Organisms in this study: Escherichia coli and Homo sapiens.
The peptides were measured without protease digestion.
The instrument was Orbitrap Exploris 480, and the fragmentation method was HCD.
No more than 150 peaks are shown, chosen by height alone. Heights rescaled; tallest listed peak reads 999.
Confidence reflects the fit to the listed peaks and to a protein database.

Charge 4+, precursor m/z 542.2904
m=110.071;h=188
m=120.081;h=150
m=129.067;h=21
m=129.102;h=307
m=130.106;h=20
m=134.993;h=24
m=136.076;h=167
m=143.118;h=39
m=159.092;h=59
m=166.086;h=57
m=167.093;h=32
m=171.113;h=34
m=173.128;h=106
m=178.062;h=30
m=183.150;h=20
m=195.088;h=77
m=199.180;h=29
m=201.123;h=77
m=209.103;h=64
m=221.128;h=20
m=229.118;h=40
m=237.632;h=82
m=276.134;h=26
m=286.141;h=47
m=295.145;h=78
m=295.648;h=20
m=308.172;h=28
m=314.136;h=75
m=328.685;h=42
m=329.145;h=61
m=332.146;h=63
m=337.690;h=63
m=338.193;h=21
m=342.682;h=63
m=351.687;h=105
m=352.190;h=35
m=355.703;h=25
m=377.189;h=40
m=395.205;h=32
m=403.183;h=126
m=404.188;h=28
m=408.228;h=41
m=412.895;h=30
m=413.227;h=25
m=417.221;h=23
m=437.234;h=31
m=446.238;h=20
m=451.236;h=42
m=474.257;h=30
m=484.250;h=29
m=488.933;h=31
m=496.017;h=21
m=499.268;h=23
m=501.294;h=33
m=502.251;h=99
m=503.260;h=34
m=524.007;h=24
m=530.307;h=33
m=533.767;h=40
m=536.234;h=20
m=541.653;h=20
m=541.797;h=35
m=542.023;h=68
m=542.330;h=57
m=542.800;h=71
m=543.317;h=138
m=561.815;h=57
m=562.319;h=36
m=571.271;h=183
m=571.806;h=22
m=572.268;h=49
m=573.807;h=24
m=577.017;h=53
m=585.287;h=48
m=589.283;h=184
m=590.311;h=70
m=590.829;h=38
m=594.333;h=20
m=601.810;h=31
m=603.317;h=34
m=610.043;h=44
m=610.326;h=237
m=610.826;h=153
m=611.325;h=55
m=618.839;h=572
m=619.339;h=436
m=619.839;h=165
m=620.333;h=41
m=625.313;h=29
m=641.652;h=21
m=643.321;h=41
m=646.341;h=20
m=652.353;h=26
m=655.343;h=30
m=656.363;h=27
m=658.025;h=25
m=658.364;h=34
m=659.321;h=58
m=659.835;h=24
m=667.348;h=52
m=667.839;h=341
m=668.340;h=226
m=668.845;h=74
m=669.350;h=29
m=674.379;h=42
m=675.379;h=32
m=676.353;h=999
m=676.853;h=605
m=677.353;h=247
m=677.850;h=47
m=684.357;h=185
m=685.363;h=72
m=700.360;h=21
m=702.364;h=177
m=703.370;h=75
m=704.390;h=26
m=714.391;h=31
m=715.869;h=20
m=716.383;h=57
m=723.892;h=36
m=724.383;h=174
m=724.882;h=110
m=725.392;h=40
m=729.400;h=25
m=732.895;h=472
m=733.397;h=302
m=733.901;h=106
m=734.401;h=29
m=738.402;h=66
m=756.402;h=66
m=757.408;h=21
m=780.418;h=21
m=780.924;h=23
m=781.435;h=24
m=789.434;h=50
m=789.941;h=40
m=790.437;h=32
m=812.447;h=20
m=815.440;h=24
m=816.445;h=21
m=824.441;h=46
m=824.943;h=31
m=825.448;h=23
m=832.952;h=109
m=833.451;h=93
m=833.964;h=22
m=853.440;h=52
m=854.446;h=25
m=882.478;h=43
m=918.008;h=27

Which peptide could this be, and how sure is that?
GHHAVSLLDGGLRHWLRQN (high, 99%)

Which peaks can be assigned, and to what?
y11 2+ (676.353), y11 2+ iso1 (676.853), y10 2+ (618.839), y12 2+ (732.895), y10 2+ iso1 (619.339), y11-NH3 2+ (667.839), y12 2+ iso1 (733.397), y11 2+ iso2 (677.353), y10-NH3 2+ (610.326), y11-NH3 2+ iso1 (668.340), imm H (110.071), b7-H2O (684.357), b6 (589.283), b6-H2O (571.271), b7 (702.364), y12-NH3 2+ (724.383), y10 2+ iso2 (619.839), y10-NH3 2+ iso1 (610.826), b4 (403.183), y12-NH3 2+ iso1 (724.882), y14 2+ (832.952), y12 2+ iso2 (733.901), internal SL-CO (173.128), b7 2+ (351.687), b5 (502.251), y14 2+ iso1 (833.451), b6 2+ (295.145), b2 (195.088), internal SL (201.123), b3-H2O (314.136), b7 iso1 (703.370), y11-NH3 2+ iso2 (668.845), b7-H2O iso1 (685.363), internal HA (209.103), b3 (332.146), b7-H2O 2+ (342.682), imm W (159.092), y8 2+ (561.815), y5 (716.383), y10-NH3 2+ iso2 (611.325), y11-H2O 2+ (667.348), y6 (853.440), y13 2+ (789.434), y11 2+ iso3 (677.850), b6-H2O 2+ (286.141), y14-NH3 2+ (824.441), y15 2+ (882.478), y11 3+ (451.236), b8 2+ (408.228), y13 2+ iso1 (789.941), internal LD (229.118), internal AV-CO (143.118), y8 2+ iso1 (562.319), y12-H2O 2+ (723.892), b7 2+ iso1 (352.190), internal AV (171.113), y17 3+ iso1 (658.364), y4 (530.307), internal HAVS (395.205), a2 (167.093), y13 2+ iso2 (790.437), y12 3+ (488.933), y14-NH3 2+ iso1 (824.943), a5 (474.257), y10 3+ (412.895), y12 2+ iso3 (734.401), y11-NH3 2+ iso3 (669.350), b4 iso1 (404.188), internal HAV (308.172), y16 2+ (918.008), y10 3+ iso1 (413.227), y17 3+ (658.025), y6 iso1 (854.446), b8 (815.440), y13-NH3 2+ (780.924), y3 (417.221), y14-NH3 2+ iso2 (825.448), b8 iso1 (816.445), b6 2+ iso1 (295.648)

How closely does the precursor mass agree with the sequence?
The mass error is -1.4 ppm, as the calculated m/z is 542.2911.

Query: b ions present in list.
b2, b3, b4, b5, b6, b7 and b8.